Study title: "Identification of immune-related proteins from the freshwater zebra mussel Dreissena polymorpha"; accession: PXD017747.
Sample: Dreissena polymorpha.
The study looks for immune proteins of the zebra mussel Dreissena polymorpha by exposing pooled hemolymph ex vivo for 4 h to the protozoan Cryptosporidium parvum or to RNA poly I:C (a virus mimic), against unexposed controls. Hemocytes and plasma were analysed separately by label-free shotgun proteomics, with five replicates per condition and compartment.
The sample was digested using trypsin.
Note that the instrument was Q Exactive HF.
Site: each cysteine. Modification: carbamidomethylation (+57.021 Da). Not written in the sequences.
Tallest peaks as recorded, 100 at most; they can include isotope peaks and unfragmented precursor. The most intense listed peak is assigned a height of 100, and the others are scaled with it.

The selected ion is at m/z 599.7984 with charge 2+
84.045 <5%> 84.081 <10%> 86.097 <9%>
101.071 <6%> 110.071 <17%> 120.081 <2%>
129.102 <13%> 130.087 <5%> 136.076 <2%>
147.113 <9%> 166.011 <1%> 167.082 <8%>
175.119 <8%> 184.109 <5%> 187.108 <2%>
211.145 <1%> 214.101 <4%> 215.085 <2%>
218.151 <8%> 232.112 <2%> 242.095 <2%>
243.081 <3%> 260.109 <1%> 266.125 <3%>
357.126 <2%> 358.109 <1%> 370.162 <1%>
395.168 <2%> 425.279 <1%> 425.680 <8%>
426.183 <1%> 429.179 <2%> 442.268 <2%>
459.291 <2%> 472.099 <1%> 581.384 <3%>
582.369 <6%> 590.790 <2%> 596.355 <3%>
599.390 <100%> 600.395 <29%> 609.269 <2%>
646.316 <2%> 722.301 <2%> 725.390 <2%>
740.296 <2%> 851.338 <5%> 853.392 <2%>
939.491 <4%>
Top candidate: QMDVEHQIAK
Estimated confidence: 99%
Also possible: n/a
Elemental formula: C50H83N15O17S
Calculated monoisotopic mass: 1197.5812 Da
Explained intensity: 41%
Cleavages seen: 6 of 9
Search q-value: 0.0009
Protein's organism: Dreissena polymorpha
Ions assigned:
immonium E-H2O: 84.045
immonium K-NH3: 84.081
immonium L/I: 86.097
a1: 101.071
immonium H: 110.071
y1-H2O: 129.102
y1-NH3: 130.087
y1: 147.113
y2: 218.151
a2: 232.112
b2-H2O: 242.095
b2-NH3: 243.081
b2: 260.109
int. HQ: 266.125
b3-H2O: 357.126
b3-NH3: 358.109
int. EHQ: 395.168
b7-H2O 2+: 425.680
b7-H2O 2+ isotope: 426.183
y4-NH3: 442.268
y4: 459.291
precursor-H2O 2+: 590.790
y5: 596.355
b6-H2O: 722.301
y6: 725.390
b6: 740.296
b7-NH3: 851.338
y8: 939.491